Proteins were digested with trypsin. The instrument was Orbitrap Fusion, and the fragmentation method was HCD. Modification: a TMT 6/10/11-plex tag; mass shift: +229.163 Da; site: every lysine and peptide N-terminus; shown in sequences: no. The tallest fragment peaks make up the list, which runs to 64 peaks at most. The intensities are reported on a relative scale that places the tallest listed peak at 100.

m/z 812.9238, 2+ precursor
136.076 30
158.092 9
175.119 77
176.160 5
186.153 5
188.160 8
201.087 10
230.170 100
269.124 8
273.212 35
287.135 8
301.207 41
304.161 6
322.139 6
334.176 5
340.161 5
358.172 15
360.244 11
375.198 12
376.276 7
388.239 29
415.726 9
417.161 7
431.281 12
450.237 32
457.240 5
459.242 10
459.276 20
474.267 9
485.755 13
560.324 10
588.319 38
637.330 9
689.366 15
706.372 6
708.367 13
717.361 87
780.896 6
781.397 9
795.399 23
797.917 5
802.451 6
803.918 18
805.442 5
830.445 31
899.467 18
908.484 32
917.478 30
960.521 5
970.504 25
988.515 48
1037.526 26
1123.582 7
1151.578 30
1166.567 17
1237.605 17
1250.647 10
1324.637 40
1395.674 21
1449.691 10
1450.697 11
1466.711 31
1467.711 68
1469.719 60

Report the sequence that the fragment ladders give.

Precursor m/z = 812.9238, charge = 2+, neutral mass = 1623.833 Da.

Reading the y ions from the C-terminus, with water plus a proton (19.018) as the start:
y1 175.119: +156.101 = R
y2 304.161: +129.042 = E
y3 375.198: +71.037 = A
y4 474.267: +99.069 = V
y5 637.330: +163.063 = Y
y6 708.367: +71.037 = A
y7 795.399: +87.032 = S
y8 908.484: +113.085 = L/I
y9 1037.526: +129.042 = E
y10 1166.567: +129.041 = E
y11 1237.605: +71.038 = A
y12 1324.637: +87.032 = S
The gap from the last y ion to the whole peptide (MH+) is 300.20, which corresponds to A with the terminal +229.16

Here is the b series, read from the N-terminus and starting from a proton (1.007):
b1 301.207: +300.200 = A with the terminal +229.16
b2 388.239: +87.032 = S
b3 459.276: +71.037 = A
b4 588.319: +129.043 = E
b5 717.361: +129.042 = E
b6 830.445: +113.084 = L/I
b7 917.478: +87.033 = S
b8 988.515: +71.037 = A
b9 1151.578: +163.063 = Y
b10 1250.647: +99.069 = V
From the final b ion to the full peptide (MH+, water subtracted): 356.18 = a gap, not read here

ASAEEISAYVAER, calculated mass 1623.831 Da, is the peptide that was matched. Caveat: nothing in these steps tells L from I.

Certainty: 99%
Fragment annotation: 175.119 y1 | 304.161 y2 | 375.198 y3 | 474.267 y4 | 637.330 y5 | 708.367 y6 | 795.399 y7 | 908.484 y8 | 1037.526 y9 | 1166.567 y10 | 1237.605 y11 | 1324.637 y12 | 301.207 b1 | 388.239 b2 | 459.276 b3 | 588.319 b4 | 717.361 b5 | 830.445 b6 | 917.478 b7 | 988.515 b8 | 1151.578 b9 | 1250.647 b10 | 158.092 y1-NH3 | 287.135 y2-NH3 | 358.172 y3-NH3 | 457.240 y4-NH3 | 899.467 b7-H2O | 970.504 b8-H2O | 273.212 a1 | 360.244 a2 | 431.281 a3 | 560.324 a4 | 689.366 a5 | 802.451 a6 | 960.521 a8 | 1123.582 a9 | 803.918 precursor-H2O++ | 201.087 internal AE | 322.139 internal SAY | 334.176 internal AYV | 417.161 internal SAEE | 136.076 immonium Y | 230.170 whole tag